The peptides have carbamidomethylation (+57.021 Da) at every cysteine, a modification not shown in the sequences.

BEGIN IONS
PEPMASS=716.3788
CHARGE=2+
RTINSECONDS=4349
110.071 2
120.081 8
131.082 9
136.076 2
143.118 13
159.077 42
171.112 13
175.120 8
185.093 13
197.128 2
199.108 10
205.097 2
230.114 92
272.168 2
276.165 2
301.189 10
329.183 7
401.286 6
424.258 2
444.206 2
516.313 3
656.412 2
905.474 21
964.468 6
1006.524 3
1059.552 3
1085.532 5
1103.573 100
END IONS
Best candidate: SAAVPTPYEDLLR
ID confidence: near certain, 99%
Also possible: n/a
Elemental formula: C64H102N16O21
Precursor mass error: +1.7 ppm
Share of listed intensity explained: 87%
Observed mass: 1430.743 Da
Fragment assignments: 1103.573 y9; 230.114 b3; 159.077 b2; 905.474 y7; 171.112 int(AV); 143.118 int(AV-CO); 301.189 a4; 199.108 int(PT); 131.082 a2; 175.120 y1; 329.183 b4; 401.286 y3; 516.313 y4; 1006.524 y8; 197.128 int(VP); 136.076 imm. Y

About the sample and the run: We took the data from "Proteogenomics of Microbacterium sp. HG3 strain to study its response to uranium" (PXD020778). The sample was obtained from Microbacterium sp. The sample: strain: HG3. Proteins were proteolysed with trypsin. Tandem mass spectra were obtained on Q Exactive HF.